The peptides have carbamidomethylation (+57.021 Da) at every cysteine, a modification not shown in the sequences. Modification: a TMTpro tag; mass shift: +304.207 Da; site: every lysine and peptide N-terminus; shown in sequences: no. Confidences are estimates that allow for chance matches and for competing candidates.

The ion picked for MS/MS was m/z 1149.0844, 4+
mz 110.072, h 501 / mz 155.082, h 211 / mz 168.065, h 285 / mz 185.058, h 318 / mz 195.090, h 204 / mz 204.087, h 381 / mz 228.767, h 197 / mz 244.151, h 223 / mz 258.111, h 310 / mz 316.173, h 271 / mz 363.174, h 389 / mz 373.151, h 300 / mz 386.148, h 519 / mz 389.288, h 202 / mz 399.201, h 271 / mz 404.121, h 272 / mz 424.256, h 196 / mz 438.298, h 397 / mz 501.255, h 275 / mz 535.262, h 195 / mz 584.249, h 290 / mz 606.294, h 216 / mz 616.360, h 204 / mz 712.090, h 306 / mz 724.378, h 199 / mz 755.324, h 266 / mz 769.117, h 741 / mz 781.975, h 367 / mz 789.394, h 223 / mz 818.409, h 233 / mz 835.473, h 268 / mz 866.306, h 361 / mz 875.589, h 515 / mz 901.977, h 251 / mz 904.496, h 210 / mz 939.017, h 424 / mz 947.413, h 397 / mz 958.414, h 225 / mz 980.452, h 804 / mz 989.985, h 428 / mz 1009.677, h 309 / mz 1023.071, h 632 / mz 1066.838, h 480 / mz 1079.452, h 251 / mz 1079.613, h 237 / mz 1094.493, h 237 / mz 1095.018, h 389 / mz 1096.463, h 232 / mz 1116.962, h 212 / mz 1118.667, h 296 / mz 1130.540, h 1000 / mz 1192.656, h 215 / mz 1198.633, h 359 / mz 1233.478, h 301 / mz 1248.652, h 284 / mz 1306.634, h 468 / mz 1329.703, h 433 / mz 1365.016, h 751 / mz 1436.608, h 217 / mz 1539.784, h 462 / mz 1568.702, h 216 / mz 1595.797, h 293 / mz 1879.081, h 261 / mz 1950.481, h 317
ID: DVPPCQEPPPAQDLSPCQDLPAGQEPLPHQDPLLTK
Est. probability: 90%
Molecular formula: C189[13C]14H320N48[15N]4O64S2 | Intensity explained: 32% | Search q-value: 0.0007 | From protein: Regulator of G-protein signaling 3 (RGS3, P49796) | Protein's organism: Homo sapiens | Neutral mass: 4592.308 Da | Residues the ladder does not order: D1-P3, P4-E7, P8-S15, P16-D19, P21-A22, G23-E25, P26-H29, Q30-D31, P32-K36
Peak assignments:
m/z 1130.540: b7
m/z 1023.071: y16^2
m/z 386.148: int. PCQ
m/z 875.589: y5
m/z 110.072: immonium H
m/z 1306.634: b9-18
m/z 1329.703: y21^2
m/z 939.017: y14^2
m/z 438.298: y5^2
m/z 363.174: int. PHQ
m/z 781.975: y11^2
m/z 1118.667: y7
m/z 404.121: int. CQD
m/z 1079.613: y17^2
m/z 1192.656: y19-17^2
m/z 616.360: b3

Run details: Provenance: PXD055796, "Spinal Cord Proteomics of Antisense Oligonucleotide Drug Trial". This sample is of Homo sapiens origin. Digestion enzyme: trypsin. The spectra come from Orbitrap Astral, and fragmentation was by HCD.